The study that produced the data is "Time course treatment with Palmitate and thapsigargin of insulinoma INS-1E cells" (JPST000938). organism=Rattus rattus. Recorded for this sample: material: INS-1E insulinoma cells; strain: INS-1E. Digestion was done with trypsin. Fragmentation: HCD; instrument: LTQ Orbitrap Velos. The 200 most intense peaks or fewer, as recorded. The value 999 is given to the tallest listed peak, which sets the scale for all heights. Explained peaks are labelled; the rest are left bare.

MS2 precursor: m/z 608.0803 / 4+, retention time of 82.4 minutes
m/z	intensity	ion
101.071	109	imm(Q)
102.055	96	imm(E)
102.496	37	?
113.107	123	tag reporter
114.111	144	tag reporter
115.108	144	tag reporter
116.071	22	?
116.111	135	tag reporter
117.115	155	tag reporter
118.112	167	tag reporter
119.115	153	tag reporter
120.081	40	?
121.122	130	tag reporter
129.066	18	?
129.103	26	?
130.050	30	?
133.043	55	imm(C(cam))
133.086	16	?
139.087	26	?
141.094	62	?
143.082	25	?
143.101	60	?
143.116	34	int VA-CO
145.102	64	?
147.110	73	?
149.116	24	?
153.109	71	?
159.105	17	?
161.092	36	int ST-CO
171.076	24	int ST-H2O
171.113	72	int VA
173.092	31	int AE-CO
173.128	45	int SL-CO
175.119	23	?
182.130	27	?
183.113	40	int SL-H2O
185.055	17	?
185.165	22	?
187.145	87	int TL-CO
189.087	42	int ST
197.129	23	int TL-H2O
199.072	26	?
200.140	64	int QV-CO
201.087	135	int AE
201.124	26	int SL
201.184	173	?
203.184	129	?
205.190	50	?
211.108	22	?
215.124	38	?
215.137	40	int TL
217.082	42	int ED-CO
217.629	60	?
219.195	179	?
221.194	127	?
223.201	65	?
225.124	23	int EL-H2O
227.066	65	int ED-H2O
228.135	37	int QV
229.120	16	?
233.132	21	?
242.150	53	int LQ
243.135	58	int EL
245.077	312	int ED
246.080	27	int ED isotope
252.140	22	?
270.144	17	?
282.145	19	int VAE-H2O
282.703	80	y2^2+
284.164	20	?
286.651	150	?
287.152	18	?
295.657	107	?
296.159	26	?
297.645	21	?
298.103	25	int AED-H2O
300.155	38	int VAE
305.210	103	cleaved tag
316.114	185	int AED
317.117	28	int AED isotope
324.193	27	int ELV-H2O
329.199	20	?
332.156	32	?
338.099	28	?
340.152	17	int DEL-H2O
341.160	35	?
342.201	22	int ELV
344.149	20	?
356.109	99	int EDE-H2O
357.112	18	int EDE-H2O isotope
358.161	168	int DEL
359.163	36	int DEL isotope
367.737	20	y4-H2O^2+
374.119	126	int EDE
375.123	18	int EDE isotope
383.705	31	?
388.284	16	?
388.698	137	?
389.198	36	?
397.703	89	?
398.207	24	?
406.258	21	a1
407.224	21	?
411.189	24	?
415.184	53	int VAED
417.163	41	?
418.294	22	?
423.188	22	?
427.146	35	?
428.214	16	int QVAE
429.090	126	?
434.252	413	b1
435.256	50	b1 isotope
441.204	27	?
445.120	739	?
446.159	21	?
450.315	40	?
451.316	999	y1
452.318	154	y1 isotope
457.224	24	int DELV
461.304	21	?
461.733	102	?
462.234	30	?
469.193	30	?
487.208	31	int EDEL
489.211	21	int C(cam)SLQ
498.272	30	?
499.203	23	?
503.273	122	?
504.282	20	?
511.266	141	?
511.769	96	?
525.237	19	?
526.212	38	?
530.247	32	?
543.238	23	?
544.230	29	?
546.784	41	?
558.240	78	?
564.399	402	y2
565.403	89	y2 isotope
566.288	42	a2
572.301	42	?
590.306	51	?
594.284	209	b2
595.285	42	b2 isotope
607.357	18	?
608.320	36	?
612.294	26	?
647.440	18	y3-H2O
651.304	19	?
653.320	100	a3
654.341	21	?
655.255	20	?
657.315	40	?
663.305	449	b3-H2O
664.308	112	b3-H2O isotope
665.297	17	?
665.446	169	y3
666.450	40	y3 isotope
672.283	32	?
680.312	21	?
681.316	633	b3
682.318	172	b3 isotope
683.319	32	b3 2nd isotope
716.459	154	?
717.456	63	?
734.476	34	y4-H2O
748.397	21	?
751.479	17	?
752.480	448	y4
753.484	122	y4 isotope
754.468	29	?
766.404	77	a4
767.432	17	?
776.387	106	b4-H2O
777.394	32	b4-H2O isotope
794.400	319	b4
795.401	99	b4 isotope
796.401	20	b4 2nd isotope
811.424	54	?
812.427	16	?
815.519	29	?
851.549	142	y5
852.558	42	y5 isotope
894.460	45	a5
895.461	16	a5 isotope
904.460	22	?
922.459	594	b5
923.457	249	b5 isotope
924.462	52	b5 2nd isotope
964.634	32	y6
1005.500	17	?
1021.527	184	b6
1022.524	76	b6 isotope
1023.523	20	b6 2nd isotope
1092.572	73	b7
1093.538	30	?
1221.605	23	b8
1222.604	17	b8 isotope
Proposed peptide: (itraq8)-EC(cam)SLQVAEDELVSTLK(itraq8)
Estimated confidence: secure
Mods: an iTRAQ 8-plex tag on the N-terminus, carbamidomethylation on C2 and an iTRAQ 8-plex tag on K16; Calculated mass: 2428.2981 Da; Precursor error: -2.5 ppm; Matched intensity: 67%; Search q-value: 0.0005; Measured neutral mass: 2428.292 Da